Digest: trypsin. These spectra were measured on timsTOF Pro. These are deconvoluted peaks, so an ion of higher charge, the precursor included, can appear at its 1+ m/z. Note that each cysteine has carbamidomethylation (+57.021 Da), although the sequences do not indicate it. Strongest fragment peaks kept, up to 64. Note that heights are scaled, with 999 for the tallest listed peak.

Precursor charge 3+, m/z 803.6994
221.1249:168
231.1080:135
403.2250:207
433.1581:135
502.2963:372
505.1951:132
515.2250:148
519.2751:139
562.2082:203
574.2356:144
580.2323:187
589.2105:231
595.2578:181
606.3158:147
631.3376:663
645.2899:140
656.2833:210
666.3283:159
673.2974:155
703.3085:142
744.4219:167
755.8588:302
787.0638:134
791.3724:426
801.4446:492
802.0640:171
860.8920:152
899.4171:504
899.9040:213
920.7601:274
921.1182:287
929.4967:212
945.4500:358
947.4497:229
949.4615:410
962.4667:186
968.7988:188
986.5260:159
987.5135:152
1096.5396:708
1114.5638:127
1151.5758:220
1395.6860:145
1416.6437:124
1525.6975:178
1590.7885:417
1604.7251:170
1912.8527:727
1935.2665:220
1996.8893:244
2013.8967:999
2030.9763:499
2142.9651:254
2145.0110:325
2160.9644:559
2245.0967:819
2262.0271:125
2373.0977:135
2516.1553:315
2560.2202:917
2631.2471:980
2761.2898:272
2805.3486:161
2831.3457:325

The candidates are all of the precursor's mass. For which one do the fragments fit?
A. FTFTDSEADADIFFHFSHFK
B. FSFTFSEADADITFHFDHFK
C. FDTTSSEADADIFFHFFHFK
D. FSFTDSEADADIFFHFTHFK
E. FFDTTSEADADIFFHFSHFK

Chosen: A (FTFTDSEADADIFFHFSHFK). b and y ions that find a matching peak: 10 for A, 1 for B, 1 for C, 1 for D and 7 for E.

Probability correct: 99%
Ions assigned: 433.1581 internal-TDSE, 755.8588 y12++, 791.3724 y13++, 899.4171 y15++, 949.4615 y7, 1096.5396 y8, 1395.6860 y11, 1912.8527 y16, 1996.8893 y17-NH3, 2013.8967 y17, 2142.9651 y18-H2O, 2160.9644 y18, 2262.0271 y19